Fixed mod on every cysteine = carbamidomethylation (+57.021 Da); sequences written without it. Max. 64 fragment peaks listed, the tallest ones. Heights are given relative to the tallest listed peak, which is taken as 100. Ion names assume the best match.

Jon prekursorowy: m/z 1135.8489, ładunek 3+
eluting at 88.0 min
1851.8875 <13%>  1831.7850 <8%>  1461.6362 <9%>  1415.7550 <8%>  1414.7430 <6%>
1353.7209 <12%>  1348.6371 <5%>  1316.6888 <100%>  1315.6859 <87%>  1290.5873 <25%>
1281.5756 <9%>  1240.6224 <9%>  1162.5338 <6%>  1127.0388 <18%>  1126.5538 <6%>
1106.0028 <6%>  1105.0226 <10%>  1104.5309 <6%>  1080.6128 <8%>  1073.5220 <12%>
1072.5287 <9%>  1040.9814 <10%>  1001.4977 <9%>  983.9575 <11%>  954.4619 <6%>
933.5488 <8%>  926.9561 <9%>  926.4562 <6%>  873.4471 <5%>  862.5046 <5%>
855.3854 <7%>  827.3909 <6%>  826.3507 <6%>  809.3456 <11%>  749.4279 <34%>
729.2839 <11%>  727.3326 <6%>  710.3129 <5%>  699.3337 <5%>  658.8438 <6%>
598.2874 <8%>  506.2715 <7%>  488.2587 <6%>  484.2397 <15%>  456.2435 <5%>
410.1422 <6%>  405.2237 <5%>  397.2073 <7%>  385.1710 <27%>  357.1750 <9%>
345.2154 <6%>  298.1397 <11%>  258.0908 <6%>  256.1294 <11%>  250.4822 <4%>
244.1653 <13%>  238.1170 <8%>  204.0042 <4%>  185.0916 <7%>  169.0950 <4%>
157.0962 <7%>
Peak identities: 244.1653 [y2], 345.2154 [y3], 749.4279 [y7], 862.5046 [y8], 933.5488 [y9], 1080.6128 [y10], 1353.7209 [y12], 1851.8875 [y17], 926.4562 [y17(2+)], 983.9575 [y18(2+)], 1040.9814 [y19(2+)], 1290.5873 [y23(2+)], 1461.6362 [y26(2+)], 185.0916 [b2], 256.1294 [b3], 385.1710 [b4], 484.2397 [b5], 598.2874 [b6], 1281.5756 [y23-H2O(2+)], 238.1170 [b3-H2O], 809.3456 [b8-NH3], 157.0962 [a2], 357.1750 [a4], 456.2435 [a5], 298.1397 [PAE internal], 397.2073 [PAEV internal], 405.2237 [PGLH internal], 506.2715 [PGLHT internal], 729.2839 [PCLENN(deam) internal], 926.9561 [y17(2+) isotope]
Suggested sequence: SPAEVNNNPCLENN(deam)GGCSHLCFALPGLHTPK
ID confidence: 0.95
Could also be: none
Protein match: Low-density lipoprotein receptor-related protein 2 (LRP2, P98164) | Protein positions: 2337-2367 | Organism: Homo sapiens | Observed mass: 3404.525 Da | Order not shown by the fragments: S1-P2, P9-E12, G15-H19, L20-C21, P25-H28, P30-K31

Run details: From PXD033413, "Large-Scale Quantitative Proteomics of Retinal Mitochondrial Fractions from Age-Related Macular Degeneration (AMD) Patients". Species of origin: Homo sapiens. Experimental condition: material: retinal pigment epithelium, organelle-enriched fraction; clinical group: early AMD (Minnesota Grading System stage 2). The protease used was trypsin. Mass spectrometer used: Orbitrap Fusion Lumos.